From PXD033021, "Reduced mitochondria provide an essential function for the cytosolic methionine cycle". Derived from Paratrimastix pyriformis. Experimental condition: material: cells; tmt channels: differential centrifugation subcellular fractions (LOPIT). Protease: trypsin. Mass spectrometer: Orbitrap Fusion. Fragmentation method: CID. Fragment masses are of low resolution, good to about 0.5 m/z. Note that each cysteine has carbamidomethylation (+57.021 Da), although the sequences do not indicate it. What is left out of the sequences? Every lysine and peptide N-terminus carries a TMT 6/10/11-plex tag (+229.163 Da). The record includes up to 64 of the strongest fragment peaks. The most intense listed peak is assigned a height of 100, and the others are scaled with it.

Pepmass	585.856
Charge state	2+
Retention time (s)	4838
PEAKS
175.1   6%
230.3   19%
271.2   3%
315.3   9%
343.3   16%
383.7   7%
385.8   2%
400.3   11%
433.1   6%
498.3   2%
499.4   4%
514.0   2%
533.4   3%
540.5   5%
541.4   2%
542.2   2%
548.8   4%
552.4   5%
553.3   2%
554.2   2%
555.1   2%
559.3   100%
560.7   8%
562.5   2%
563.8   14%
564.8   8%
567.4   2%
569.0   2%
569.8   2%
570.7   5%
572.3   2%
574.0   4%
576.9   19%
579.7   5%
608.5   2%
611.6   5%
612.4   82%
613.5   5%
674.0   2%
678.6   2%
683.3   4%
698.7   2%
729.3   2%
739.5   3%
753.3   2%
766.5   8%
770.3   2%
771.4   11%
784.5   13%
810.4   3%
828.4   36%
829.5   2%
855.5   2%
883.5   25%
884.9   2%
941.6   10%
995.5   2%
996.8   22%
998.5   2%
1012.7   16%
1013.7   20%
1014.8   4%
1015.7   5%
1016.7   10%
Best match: LGPDATVIR
ID confidence: 99%
Modified residues: only the fixed ones
Calculated monoisotopic mass: 1169.6971 Da
Intensity explained: 62%
Bonds covered: 6 of 8
Taxon: Paratrimastix pyriformis
Order taken from the database: P3-D4, A5-T6
Fragment annotation: 175.1 y1, 559.3 y5, 771.4 y7, 828.4 y8, 343.3 b1, 400.3 b2, 612.4 b4, 784.5 b6, 883.5 b7, 996.8 b8, 810.4 y8-H2O, 766.5 b6-H2O, 315.3 a1, 576.9 precursor-H2O^2, 613.5 b4 13C, 829.5 y8 13C